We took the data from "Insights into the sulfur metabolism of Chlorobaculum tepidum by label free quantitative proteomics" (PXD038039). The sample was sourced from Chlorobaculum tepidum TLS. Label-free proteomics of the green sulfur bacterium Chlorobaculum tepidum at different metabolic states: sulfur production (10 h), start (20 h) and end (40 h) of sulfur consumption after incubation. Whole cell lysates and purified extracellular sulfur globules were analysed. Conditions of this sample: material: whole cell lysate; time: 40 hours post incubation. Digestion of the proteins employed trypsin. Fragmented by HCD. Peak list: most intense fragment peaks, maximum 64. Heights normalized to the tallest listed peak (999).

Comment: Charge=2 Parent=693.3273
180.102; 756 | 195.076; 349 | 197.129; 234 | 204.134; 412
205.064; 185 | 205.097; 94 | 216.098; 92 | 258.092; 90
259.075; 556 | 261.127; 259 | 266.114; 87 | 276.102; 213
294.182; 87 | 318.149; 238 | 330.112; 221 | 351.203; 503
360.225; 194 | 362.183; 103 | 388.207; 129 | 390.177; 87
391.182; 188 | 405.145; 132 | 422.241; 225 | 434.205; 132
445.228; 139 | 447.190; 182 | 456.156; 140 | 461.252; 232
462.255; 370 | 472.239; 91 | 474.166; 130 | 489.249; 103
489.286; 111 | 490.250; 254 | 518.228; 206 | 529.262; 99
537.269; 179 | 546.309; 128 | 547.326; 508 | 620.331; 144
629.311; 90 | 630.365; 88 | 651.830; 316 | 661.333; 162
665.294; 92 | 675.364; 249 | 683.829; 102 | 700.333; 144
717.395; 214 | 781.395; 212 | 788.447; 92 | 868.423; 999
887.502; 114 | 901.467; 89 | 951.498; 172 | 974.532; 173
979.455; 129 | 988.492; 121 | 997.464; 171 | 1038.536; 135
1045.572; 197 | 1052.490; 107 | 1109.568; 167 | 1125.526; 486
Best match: LM[Oxidation]GAEPAYDAFGK - very strong, 99%
PTMs: oxidation on M2; Intensity explained: 34%; Measured neutral mass: 1384.640 Da; Stretches of unproven order: L1-M2, P6-A7, G12-K13
Assignments:
b2-CH4SO: 197.129
y2: 204.134
b2: 261.127
b3: 318.149
y3: 351.203
internal-M[Oxidation]GAE: 405.145
y4: 422.241
internal-PAYD: 447.190
b5: 518.228
y5: 537.269
internal-PAYDAF: 665.294
y6: 700.333
y8: 868.423
y9-H2O: 979.455
y9: 997.464
y11: 1125.526
Apparently also in the isolation window: QM[Oxidation]ASGLSM[Oxidation]PVGFK (2+, m/z 692.83): b2 276.102, y2 294.182, y5 547.326, y7 781.395, y9 951.498, y10 1038.536, y11 1109.568